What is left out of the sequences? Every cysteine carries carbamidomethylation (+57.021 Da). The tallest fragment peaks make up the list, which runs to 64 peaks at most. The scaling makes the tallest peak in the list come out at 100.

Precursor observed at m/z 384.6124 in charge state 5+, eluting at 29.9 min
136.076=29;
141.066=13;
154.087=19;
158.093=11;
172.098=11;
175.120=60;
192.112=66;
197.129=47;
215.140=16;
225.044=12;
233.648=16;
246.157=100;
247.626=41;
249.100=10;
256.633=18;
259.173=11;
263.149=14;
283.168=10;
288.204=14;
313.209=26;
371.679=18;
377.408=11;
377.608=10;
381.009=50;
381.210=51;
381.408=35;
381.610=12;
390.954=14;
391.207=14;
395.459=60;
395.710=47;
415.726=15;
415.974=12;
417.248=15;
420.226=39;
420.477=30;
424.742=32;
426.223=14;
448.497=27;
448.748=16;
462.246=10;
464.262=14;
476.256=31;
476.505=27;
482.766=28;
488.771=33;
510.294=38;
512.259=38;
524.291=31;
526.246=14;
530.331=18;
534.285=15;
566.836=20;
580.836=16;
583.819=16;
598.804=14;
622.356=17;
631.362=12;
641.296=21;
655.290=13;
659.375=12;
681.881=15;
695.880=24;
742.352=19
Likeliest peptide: QLVPRRDQALTEEHAR, probability 90%
Modified residues: none; Elemental formula: C80H135N29O26; Theoretical neutral mass: 1918.0133 Da; Precursor mass error: +6.4 ppm; Bond coverage: 5 of 15; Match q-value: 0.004; Measured neutral mass: 1918.026 Da; Residues the ladder does not order: Q1-L10, T11-E12
Fragment matches:
- y2, 246.157
- y3++, 192.112
- y1, 175.120
- parent-NH3^5, 381.210
- parent-H2O^5, 381.009
- int(VP), 197.129
- y4-H2O++, 247.626
- y4, 512.259
- parent-NH3^5 M+1, 381.408
- b8-NH3++, 488.771
- b7-NH3++, 424.742
- b9-NH3++, 524.291
- int(RR), 313.209
- b12-NH3++, 695.880
- y6, 742.352
- y4++, 256.633
- y6++, 371.679
- b10-NH3++, 580.836
- int(LT), 215.140
- b11-NH3++, 631.362
- parent-NH3^5 M+2, 381.610
- y1-NH3, 158.093

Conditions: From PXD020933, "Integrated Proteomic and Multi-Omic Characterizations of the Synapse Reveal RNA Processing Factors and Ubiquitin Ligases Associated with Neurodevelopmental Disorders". Species in the dataset: Homo sapiens and Mus musculus. Sample details: material: cortex; genotype: wild type; treatment: immunoprecipitation with anti-CUL3; time: adult; extract: immunoprecipitate. For digestion, trypsin was used. Peptides were fragmented with HCD and the spectra were recorded on Q Exactive.